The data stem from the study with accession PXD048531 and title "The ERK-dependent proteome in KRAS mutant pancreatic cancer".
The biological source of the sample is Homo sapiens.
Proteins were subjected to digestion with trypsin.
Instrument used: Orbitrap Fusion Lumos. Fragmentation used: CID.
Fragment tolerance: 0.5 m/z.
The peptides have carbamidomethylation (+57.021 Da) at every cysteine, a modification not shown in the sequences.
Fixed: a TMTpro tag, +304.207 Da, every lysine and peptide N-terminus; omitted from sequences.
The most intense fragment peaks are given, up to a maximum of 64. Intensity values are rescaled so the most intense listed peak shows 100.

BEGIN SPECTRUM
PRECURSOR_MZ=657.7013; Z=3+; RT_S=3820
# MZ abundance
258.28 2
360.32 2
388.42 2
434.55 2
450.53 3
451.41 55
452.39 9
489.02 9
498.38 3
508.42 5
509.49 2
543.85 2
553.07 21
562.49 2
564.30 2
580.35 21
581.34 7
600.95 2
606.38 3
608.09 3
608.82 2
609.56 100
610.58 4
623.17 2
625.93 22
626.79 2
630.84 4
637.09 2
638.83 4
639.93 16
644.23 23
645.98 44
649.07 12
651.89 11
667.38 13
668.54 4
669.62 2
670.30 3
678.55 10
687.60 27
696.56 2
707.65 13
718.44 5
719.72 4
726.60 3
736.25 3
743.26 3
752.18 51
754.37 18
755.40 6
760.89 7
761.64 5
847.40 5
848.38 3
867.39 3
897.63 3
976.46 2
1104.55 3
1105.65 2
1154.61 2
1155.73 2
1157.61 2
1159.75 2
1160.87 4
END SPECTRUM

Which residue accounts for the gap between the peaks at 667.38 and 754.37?
The observed gap, 86.99, agrees with the residue mass of serine (S), 87.03.

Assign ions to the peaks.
[(451.41, "y(1) +K"), (580.35, "y(2) +E"), (667.38, "y(3) +S"), (754.37, "y(4) +S"), (498.38, "y(6)^2 +QL"), (606.38, "b(3) +ATE"), (847.40, "b(5) +LQ"), (976.46, "b(6) +E"), (489.02, "b(6)^2"), (1104.55, "b(7) +Q"), (553.07, "b(7)^2"), (609.56, "b(8)^2 +L"), (696.56, "b(10)^2 +SS"), (760.89, "b(11)^2 +E"), (687.60, "b(10)-18^2"), (752.18, "b(11)-18^2"), (651.89, "prec-18^3"), (452.39, "y(1) isotope"), (581.34, "y(2) isotope"), (668.54, "y(3) isotope"), (755.40, "y(4) isotope"), (848.38, "b(5) isotope"), (1105.65, "b(7) isotope")]

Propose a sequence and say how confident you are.
ATELQEQLSSEK
Estimated confidence: very strong, 99%
Not ruled out: nothing close

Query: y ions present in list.
y1, y2, y3, y4 and y6.

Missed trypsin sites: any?
None.